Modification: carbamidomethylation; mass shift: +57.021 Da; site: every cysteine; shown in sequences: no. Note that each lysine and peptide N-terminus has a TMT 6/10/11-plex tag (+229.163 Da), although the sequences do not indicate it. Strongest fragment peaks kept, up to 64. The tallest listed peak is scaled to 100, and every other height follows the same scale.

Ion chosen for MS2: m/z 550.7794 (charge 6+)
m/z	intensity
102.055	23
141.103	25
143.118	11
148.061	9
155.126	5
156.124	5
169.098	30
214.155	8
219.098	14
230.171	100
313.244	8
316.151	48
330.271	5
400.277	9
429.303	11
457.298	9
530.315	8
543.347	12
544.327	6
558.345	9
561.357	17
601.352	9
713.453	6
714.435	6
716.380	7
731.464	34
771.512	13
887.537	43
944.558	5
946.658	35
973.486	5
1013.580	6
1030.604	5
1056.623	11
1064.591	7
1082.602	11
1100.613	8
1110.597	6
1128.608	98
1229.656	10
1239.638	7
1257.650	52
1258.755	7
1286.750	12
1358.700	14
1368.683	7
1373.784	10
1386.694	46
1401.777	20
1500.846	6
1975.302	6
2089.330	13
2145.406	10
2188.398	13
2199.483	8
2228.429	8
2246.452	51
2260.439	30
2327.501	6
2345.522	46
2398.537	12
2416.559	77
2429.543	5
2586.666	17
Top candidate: KGAGDGS[Phospho]DEEVDGKADGAEAKPAE
Match confidence: good, 90%
Modified residues: phosphorylation on S7
Intensity explained: 40%
Bonds covered: 5 of 23
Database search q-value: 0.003
Protein's organism: Homo sapiens
Residues whose order the peaks leave open: K1-D5, S7-K21
Marked peaks: y1 +E 148.061; y2 +A 219.098; y3 +P 316.151; b5 887.537; b6 +G 944.558; b7-H3PO4 1013.580; b8-H3PO4 1128.608; b9-H3PO4 1257.650; b10-H3PO4 1386.694; internal DGK 530.315; internal KAD 544.327; internal EAK 558.345; internal DGKA 601.352; imm E 102.055; cleaved tag 230.171

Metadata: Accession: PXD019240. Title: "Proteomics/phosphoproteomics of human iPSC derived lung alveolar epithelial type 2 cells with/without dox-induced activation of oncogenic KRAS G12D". The sample derives from Homo sapiens. The sample: strain: iPSC line with NKX2-1 GFP and SFTPC tdTomato reporters; material: iPSC-derived alveolar epithelial type 2 cells; genotype: doxycycline-inducible KRAS G12D in AAVS1; extract: phosphopeptide enrichment; tmt mix: doxycycline vs vehicle. Cleaved with trypsin. The instrument in this experiment was Q Exactive HF-X. Fragment peaks have been charge-reduced to 1+ wherever their charge could be determined.